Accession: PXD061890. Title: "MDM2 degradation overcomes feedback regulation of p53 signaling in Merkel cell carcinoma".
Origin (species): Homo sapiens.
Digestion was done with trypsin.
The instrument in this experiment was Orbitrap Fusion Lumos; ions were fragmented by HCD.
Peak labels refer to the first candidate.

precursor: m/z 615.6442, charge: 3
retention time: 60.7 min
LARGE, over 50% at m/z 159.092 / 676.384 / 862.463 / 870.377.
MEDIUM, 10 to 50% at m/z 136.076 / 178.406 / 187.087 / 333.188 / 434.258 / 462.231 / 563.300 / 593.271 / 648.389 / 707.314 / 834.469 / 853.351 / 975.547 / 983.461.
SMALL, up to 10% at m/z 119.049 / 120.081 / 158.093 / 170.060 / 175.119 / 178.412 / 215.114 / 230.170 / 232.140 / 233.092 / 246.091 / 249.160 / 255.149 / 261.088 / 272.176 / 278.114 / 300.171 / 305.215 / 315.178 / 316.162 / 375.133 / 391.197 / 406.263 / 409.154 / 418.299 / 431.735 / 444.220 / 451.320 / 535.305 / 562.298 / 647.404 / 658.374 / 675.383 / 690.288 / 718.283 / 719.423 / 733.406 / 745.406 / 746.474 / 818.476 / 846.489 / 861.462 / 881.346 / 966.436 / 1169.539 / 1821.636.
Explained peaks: y1 = 175.12, y2 = 232.14, y3 = 333.19, y4 = 462.23, y5 = 593.27, y6 = 707.31, y7 = 870.38, y8 = 983.46, y9 = 1169.54, b1 = 434.26, b2 = 563.30, b3 = 676.38, b4 = 862.46, b5 = 975.55, y1-NH3 = 158.09, y2-NH3 = 215.11, y3-H2O = 315.18, y3-NH3 = 316.16, y4-H2O = 444.22, y6-NH3 = 690.29, y7-NH3 = 853.35, y8-NH3 = 966.44, b3-H2O = 658.37, a1 = 406.26, a2 = 535.31, a3 = 648.39, a4 = 834.47, internal-NM = 246.09, internal-ME = 261.09, internal-LW-CO = 272.18, internal-YN = 278.11, internal-LW = 300.17, internal-NME = 375.13, internal-IYN = 391.20, internal-YNM = 409.15, immonium Y = 136.08, immonium W = 159.09, cleaved tag = 305.22
Leading candidate: (+304.21)-EELWIYNMETGR
Assignment confidence: 99%
Mods: a TMTpro tag on the N-terminus | Precursor mass error: +0.5 ppm | Explained intensity: 85% | Backbone bonds with an ion: 11 of 11 | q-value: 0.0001 | Species: Homo sapiens